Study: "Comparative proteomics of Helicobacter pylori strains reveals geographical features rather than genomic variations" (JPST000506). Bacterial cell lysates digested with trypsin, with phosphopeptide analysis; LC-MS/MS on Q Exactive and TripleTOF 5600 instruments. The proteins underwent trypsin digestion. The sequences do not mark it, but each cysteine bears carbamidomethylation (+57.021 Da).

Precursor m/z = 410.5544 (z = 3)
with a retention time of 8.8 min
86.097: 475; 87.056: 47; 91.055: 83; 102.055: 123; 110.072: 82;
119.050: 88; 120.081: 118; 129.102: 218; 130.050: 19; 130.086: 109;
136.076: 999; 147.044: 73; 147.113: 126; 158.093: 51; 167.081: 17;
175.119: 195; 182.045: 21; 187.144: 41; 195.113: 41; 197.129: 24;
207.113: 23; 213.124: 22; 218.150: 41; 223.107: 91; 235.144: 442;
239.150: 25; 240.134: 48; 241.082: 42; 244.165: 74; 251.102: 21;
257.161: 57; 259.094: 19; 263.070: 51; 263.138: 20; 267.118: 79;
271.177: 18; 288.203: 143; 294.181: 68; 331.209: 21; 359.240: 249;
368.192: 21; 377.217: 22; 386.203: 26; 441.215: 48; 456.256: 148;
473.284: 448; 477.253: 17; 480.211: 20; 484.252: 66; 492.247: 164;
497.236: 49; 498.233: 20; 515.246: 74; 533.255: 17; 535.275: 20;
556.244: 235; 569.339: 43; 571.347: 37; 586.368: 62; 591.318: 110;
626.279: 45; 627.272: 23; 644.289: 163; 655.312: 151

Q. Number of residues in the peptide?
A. The peptide has 10 residues.

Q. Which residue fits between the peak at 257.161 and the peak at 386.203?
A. Gap 129.042: glutamate (E), residue mass 129.043.

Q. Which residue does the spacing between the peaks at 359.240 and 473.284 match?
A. The gap comes to 114.044. The residue that fits is asparagine (N), residue mass 114.043.

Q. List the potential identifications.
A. KQEEELNALR
Confidence in the match: high, 99%

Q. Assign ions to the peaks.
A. 86.097 [L/I immonium], 87.056 [N immonium], 102.055 [E immonium], 120.081 [b2-H2O(2+)], 158.093 [y1-NH3], 175.119 [y1], 239.150 [b2-H2O], 240.134 [b2-NH3], 257.161 [b2], 271.177 [y2-NH3], 288.203 [y2], 359.240 [y3], 368.192 [b3-H2O], 386.203 [b3], 456.256 [y4-NH3], 473.284 [y4], 497.236 [b4-H2O], 515.246 [b4], 569.339 [y5-NH3], 586.368 [y5], 626.279 [b5-H2O], 644.289 [b5]

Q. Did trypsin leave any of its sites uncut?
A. 1, located after K1.

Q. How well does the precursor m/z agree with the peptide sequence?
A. The error is +0.2 ppm, given a calculated m/z of 410.5543.

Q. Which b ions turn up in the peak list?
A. b2, b3, b4 and b5.

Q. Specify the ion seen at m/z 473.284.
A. Identity of m/z 473.284: y4 - the last 4 residues (NALR), charge 1+.